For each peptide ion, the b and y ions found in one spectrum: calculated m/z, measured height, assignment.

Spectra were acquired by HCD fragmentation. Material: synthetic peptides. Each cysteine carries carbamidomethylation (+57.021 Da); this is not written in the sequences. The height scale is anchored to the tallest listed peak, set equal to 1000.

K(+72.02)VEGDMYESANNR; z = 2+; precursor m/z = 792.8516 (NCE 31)
mz=175.119 int=313 y1; mz=289.162 int=39 y2; mz=300.192 int=498 b2; mz=429.234 int=319 b3; mz=448.197 int=63 b7 2+; mz=474.242 int=197 y4; mz=486.256 int=31 b4; mz=601.283 int=138 b5;
mz=690.317 int=262 y6; mz=705.796 int=17 b12 2+; mz=732.323 int=65 b6; mz=853.380 int=305 y7; mz=895.387 int=12 b7; mz=984.420 int=357 y8; mz=1099.447 int=155 y9; mz=1156.469 int=349 y10;
mz=1285.511 int=1000 y11; mz=1384.580 int=156 y12

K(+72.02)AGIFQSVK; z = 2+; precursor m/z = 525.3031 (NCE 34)
mz=147.113 int=171 y1; mz=246.181 int=55 y2; mz=272.160 int=220 b2; mz=329.182 int=288 b3; mz=333.213 int=259 y3; mz=442.266 int=65 b4; mz=461.272 int=96 y4; mz=589.334 int=26 b5;
mz=608.340 int=344 y5; mz=717.393 int=13 b6; mz=721.424 int=77 y6; mz=778.446 int=1000 y7; mz=804.425 int=14 b7; mz=849.483 int=577 y8

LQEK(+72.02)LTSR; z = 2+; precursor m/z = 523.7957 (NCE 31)
mz=175.119 int=88 y1; mz=242.150 int=360 b2; mz=262.151 int=108 y2; mz=338.703 int=29 y5 2+; mz=363.199 int=270 y3; mz=371.193 int=41 b3; mz=403.224 int=7 y6 2+; mz=467.254 int=68 y7 2+;
mz=476.283 int=230 y4; mz=571.309 int=32 b4; mz=676.399 int=264 y5; mz=684.393 int=1 b5; mz=805.441 int=1000 y6; mz=933.500 int=117 y7

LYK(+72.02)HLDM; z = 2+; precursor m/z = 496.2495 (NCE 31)
mz=150.058 int=803 y1; mz=265.085 int=546 y2; mz=277.155 int=331 b2; mz=307.668 int=222 b4 2+; mz=421.724 int=331 b6 2+; mz=439.707 int=112 y6 2+; mz=477.271 int=406 b3; mz=515.228 int=737 y4;
mz=614.330 int=648 b4; mz=715.344 int=1000 y5; mz=727.414 int=145 b5; mz=842.441 int=290 b6; mz=878.408 int=862 y6

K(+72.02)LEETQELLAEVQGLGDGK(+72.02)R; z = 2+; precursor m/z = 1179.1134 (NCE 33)
mz=175.119 int=1000 y1; mz=314.207 int=442 b2; mz=432.257 int=588 y3; mz=604.305 int=369 y5; mz=774.410 int=488 y7; mz=902.469 int=381 y8; mz=1001.537 int=397 y9; mz=1130.580 int=287 y10;
mz=1201.617 int=812 y11; mz=1314.701 int=654 y12; mz=1427.785 int=312 y13

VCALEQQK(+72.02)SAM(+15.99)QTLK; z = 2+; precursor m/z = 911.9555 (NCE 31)
mz=147.113 int=1000 y1; mz=260.197 int=297 y2; mz=361.245 int=87 y3; mz=489.303 int=285 y4; mz=497.766 int=19 y8 2+; mz=636.339 int=327 y5; mz=690.345 int=40 y11 2+; mz=707.376 int=125 y6;
mz=782.406 int=125 y13 2+; mz=794.408 int=998 y7; mz=994.524 int=719 y8; mz=1122.582 int=198 y9; mz=1250.641 int=451 y10; mz=1379.683 int=298 y11; mz=1492.768 int=287 y12; mz=1563.805 int=144 y13

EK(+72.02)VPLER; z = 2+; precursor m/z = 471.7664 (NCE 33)
mz=175.119 int=221 y1; mz=257.653 int=137 y4 2+; mz=304.162 int=36 y2; mz=330.166 int=170 b2; mz=417.246 int=74 y3; mz=429.234 int=27 b3; mz=514.298 int=1000 y4; mz=613.367 int=349 y5;
mz=813.483 int=24 y6

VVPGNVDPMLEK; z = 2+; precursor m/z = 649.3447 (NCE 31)
mz=147.113 int=301 y1; mz=199.144 int=137 b2; mz=276.155 int=102 y2; mz=296.197 int=11 b3; mz=389.239 int=88 y3; mz=473.239 int=4 y8 2+; mz=550.276 int=1000 y10 2+; mz=599.810 int=68 y11 2+;
mz=617.333 int=638 y5; mz=681.357 int=6 b7; mz=732.360 int=206 y6; mz=831.428 int=59 y7; mz=945.471 int=151 y8; mz=1002.492 int=278 y9; mz=1099.545 int=234 y10

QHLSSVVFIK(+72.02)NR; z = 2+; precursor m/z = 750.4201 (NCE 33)
mz=175.119 int=147 y1; mz=266.125 int=261 b2; mz=289.162 int=37 y2; mz=379.209 int=193 b3; mz=466.241 int=13 b4; mz=489.278 int=118 y3; mz=602.362 int=114 y4; mz=606.343 int=14 b10 2+;
mz=652.341 int=15 b6; mz=686.391 int=45 y11 2+; mz=749.430 int=333 y5; mz=848.499 int=403 y6; mz=947.567 int=192 y7; mz=1034.599 int=333 y8; mz=1121.631 int=1000 y9; mz=1234.715 int=857 y10

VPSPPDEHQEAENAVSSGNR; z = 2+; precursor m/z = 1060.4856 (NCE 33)
mz=175.119 int=95 y1; mz=520.247 int=105 y5; mz=870.383 int=92 y16 2+; mz=918.909 int=1000 y17 2+; mz=962.425 int=106 y18 2+; mz=1004.476 int=102 y10; mz=1010.951 int=77 y19 2+; mz=1133.518 int=95 y11;
mz=1261.577 int=132 y12; mz=1398.636 int=141 y13; mz=1527.678 int=88 y14